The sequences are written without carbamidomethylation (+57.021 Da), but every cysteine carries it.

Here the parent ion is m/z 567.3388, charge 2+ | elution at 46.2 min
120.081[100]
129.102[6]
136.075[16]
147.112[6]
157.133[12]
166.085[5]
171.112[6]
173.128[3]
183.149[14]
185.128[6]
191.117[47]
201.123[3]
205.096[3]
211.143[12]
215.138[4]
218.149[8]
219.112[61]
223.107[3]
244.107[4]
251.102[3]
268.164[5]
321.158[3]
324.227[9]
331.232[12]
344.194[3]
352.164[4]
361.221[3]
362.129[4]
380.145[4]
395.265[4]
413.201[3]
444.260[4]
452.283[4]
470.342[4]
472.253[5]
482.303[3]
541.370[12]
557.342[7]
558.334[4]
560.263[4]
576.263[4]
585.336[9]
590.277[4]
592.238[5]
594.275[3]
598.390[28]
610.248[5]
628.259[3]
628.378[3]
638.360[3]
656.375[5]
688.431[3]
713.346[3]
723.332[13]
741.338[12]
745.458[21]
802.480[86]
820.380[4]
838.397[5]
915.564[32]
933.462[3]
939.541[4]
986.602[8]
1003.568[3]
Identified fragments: 120.08 = imm. F; 129.10 = y1-H2O; 147.11 = y1; 157.13 = internal AI-CO; 171.11 = internal IG; 183.15 = internal PI-CO; 185.13 = internal AI; 191.12 = a2; 201.12 = y2-NH3; 205.10 = internal GF; 211.14 = internal PI; 218.15 = y2; 219.11 = b2; 268.16 = internal GPI; 324.23 = internal PIL; 331.23 = y3; 395.27 = internal PILA; 541.37 = y5; 558.33 = parent-H2O++; 598.39 = y6; 745.46 = y7; 802.48 = y8; 915.56 = y9; 986.60 = y10
Best candidate: FAIGFGPILAK
Certainty: near certain
Molecular formula: C57H88N12O12 | Error: -1.3 ppm | Share of listed intensity explained: 73% | Cleavages seen: 9 of 10 | Precursor neutral mass: 1132.663 Da

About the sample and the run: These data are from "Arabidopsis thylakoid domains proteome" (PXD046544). In terms of species, the sample is from Arabidopsis thaliana. Sample conditions: strain: Col-0; genotype: wild type; material: thylakoid stroma lamellae fraction. Digestion was done with trypsin. Mass spectrometer: Q Exactive. Fragmentation method: HCD.